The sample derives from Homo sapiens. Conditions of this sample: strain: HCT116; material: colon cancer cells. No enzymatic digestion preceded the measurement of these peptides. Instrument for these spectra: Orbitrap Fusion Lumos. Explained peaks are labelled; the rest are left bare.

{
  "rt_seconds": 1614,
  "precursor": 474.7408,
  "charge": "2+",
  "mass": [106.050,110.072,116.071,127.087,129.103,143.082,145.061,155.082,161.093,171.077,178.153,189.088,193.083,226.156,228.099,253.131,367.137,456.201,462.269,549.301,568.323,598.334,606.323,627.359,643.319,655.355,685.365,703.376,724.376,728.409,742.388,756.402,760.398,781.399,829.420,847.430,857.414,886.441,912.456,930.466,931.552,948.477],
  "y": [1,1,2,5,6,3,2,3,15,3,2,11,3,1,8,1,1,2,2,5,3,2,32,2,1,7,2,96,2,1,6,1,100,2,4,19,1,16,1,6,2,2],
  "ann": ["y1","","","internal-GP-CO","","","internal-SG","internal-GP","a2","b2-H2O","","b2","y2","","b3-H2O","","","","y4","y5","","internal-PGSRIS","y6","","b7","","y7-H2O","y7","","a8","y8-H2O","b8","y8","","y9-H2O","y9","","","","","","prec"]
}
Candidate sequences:
* TSGPGSRISS, 99%
Monoisotopic mass: 947.4672 Da
Mass error: -0.2 ppm
Matched intensity: 84%
Cleavages seen: 9 of 9
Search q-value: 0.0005
Protein match: Keratin, type II cytoskeletal 8 (KRT8, P05787)
Stretches of unproven order: none